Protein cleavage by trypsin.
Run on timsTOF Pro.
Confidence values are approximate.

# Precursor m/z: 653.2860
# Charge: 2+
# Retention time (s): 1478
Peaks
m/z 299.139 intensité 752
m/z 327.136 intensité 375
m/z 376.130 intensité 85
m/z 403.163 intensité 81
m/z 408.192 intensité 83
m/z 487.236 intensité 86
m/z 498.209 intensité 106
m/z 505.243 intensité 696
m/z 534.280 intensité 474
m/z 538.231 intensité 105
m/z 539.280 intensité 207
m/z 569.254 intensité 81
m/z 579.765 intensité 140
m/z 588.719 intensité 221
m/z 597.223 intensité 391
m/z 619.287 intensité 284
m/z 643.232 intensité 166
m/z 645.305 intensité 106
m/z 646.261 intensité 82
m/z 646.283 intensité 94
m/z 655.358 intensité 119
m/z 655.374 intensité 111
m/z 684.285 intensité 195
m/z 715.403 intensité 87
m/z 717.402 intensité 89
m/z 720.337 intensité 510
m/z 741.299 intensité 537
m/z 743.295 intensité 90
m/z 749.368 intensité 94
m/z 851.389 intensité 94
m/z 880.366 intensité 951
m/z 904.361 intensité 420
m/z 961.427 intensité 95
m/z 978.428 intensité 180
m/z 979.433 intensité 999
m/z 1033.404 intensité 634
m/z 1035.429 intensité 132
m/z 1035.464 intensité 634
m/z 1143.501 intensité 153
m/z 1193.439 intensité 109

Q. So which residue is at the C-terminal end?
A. It is lysine (K).

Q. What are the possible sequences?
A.
  YYVC[+57.0215]TNPTC[+57.0215]K	near certain

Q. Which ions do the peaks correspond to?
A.
m/z 299.139: a2
m/z 327.136: b2
m/z 376.130: internal C[+57.0215]TN
m/z 408.192: y3
m/z 487.236: y4-H2O
m/z 505.243: y4
m/z 619.287: y5
m/z 720.337: y6
m/z 880.366: y7
m/z 961.427: y8-H2O
m/z 979.433: y8

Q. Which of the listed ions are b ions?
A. b2.

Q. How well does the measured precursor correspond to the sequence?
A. Compared with the calculated m/z (653.2837), the error amounts to +3.4 ppm.

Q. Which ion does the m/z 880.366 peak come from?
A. Peak m/z 880.366 -> y7: the last 7 residues (CTNPTCK), charge 1+.